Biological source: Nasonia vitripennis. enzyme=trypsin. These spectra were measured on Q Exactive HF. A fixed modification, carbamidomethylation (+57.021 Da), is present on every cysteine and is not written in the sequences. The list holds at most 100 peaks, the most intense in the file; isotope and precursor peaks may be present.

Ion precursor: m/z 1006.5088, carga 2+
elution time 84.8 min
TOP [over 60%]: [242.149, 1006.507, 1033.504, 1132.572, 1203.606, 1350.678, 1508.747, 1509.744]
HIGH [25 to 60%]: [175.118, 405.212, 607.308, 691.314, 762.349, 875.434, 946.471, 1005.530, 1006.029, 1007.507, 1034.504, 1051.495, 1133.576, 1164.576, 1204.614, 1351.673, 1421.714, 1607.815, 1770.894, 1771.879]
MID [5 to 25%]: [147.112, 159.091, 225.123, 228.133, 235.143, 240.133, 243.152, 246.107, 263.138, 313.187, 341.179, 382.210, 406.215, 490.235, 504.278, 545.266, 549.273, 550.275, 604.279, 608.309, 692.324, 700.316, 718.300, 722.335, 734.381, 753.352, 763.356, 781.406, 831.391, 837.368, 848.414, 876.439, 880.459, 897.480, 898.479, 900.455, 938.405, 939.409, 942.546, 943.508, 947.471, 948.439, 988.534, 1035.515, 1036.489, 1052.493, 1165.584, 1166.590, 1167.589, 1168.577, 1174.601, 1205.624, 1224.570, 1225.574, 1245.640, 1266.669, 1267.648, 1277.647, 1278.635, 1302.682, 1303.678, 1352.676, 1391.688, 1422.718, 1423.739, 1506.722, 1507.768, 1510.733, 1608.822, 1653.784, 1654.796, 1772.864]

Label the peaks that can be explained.
mz,ion
175.12,y1 +R
490.24,y3 +WE
604.28,y4 +N
691.31,y5 +S
762.35,y6 +A
875.43,y7 +L
946.47,y8 +A
1033.50,y9 +S
1132.57,y10 +V
1203.61,y11 +A
1350.68,y12 +F
1421.71,y13 +A
1508.75,y14 +S
1607.82,y15 +V
242.15,b2 +LQ
405.21,b3 +Y
504.28,b4 +V
880.46,b8
225.12,b2-NH3
1006.51,parent++
235.14,internal-YV-CO
263.14,internal-YV
159.09,imm W
243.15,b2 M+1
406.22,b3 M+1
692.32,y5 M+1
763.36,y6 M+1
876.44,y7 M+1
947.47,y8 M+1
1034.50,y9 M+1
1035.52,y9 M+2
1133.58,y10 M+1
1204.61,y11 M+1
1205.62,y11 M+2
1351.67,y12 M+1
1352.68,y12 M+2
1422.72,y13 M+1
1509.74,y14 M+1
1608.82,y15 M+1

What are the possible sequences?
LQYVSAFAVSALASNWER [90%]
Probable second peptide in the scan: SGTIFDNILLTDDPEYAK (2+), giving y1 147.11, b3 246.11, y5 607.31, y6 722.34, b8 848.41, y8 938.41, y9 1051.50, y10 1164.58, y13 1506.72